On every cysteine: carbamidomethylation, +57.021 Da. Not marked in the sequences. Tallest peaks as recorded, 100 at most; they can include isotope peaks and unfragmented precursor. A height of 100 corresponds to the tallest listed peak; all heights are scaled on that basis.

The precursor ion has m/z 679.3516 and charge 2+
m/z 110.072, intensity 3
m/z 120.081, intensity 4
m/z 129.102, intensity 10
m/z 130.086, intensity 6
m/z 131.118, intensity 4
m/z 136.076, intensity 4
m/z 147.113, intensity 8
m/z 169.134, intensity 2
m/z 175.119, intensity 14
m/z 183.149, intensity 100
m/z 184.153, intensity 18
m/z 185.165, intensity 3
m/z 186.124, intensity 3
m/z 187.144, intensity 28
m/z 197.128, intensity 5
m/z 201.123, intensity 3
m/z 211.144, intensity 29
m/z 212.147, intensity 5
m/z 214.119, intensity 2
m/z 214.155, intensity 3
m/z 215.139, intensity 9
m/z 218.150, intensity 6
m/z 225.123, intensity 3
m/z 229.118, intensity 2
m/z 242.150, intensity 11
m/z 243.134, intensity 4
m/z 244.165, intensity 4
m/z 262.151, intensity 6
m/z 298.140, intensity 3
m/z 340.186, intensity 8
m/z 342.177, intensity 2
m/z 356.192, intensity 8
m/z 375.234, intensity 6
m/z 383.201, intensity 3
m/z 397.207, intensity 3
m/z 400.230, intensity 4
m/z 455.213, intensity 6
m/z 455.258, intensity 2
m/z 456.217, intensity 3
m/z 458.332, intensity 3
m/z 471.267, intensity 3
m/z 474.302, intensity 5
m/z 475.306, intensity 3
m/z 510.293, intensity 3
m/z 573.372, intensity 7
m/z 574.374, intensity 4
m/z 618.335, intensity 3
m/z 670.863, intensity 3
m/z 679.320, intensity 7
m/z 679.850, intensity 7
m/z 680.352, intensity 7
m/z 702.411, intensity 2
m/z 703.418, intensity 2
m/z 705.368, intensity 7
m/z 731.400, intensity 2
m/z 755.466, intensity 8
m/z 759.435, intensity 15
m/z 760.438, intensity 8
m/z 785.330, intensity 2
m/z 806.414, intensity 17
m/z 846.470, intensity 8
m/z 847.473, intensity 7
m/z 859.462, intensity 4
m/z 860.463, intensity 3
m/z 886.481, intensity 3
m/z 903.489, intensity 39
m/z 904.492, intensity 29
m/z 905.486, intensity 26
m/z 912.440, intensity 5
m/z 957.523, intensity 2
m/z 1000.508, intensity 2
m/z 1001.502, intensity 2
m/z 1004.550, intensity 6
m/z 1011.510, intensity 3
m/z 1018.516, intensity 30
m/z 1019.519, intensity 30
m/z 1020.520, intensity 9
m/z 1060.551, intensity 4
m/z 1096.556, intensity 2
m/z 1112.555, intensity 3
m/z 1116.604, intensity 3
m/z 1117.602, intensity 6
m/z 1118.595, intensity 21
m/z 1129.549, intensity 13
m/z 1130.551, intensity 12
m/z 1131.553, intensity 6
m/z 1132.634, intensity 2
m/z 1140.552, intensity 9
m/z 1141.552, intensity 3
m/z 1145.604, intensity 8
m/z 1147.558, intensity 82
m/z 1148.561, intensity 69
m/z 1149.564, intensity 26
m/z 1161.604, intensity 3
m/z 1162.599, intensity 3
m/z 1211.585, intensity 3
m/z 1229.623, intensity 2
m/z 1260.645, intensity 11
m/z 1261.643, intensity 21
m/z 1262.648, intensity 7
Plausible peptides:
1. PIEDGSGEVVLSR: 0.99
Modifications: none
Calculated monoisotopic mass: 1356.6885 Da
Explained intensity: 64%
Protein's organism: Homo sapiens
Order taken from the database: none
Fragment ions:
175.119 y1
183.149 a2
184.153 a2 isotope
201.123 internal-LS
211.144 b2
212.147 b2 isotope
215.139 internal-IE-CO
225.123 internal-IE-H2O
229.118 internal-EV
243.134 internal-IE
262.151 y2
340.186 b3
375.234 y3
455.213 b4
456.217 b4 isotope
474.302 y4
475.306 y4 isotope
573.372 y5
574.374 y5 isotope
702.411 y6
759.435 y7
760.438 y7 isotope
785.330 b8
846.470 y8
847.473 y8 isotope
903.489 y9
904.492 y9 isotope
1000.508 y10-H2O
1001.502 y10-H2O isotope
1018.516 y10
1019.519 y10 isotope
1020.520 y10 2nd isotope
1096.556 b11
1129.549 y11-H2O
1130.551 y11-H2O isotope
1131.553 y11-H2O 2nd isotope
1147.558 y11
1148.561 y11 isotope
1149.564 y11 2nd isotope
1260.645 y12

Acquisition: Derived from Homo sapiens. Experimental condition: clinical group: histologically normal; time: adult; material: colon; extract: SDS-PAGE gel protein fractionation; method: gel fractionation, LTQ Orbitrap Elite; fraction: 12. Acquired with HCD fragmentation.